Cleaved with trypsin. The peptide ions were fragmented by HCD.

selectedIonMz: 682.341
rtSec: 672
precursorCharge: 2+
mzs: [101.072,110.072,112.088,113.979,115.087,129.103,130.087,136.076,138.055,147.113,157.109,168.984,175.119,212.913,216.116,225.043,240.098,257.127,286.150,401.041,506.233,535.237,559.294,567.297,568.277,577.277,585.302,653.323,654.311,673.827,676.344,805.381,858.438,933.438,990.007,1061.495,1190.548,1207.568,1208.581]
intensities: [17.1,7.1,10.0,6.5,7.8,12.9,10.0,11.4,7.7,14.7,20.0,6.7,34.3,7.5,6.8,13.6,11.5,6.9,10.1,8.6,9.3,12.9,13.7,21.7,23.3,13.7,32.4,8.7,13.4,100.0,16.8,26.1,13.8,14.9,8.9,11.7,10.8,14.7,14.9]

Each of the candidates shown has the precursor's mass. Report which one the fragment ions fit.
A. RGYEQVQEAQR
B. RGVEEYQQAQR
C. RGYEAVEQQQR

Option C.

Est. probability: 0.99
Assigned peaks: 101.072: immonium Q; 112.088: immonium R-NH3; 136.076: immonium Y; 157.109: y1-H2O; 175.119: y1; 286.150: y2-NH3; 506.233: b4; 559.294: y4; 577.277: b5; 673.827: precursor-NH3++; 676.344: b6; 805.381: b7; 858.438: y7; 933.438: b8; 1061.495: b9; 1190.548: y10-NH3; 1207.568: y10; 1208.581: y10 isotope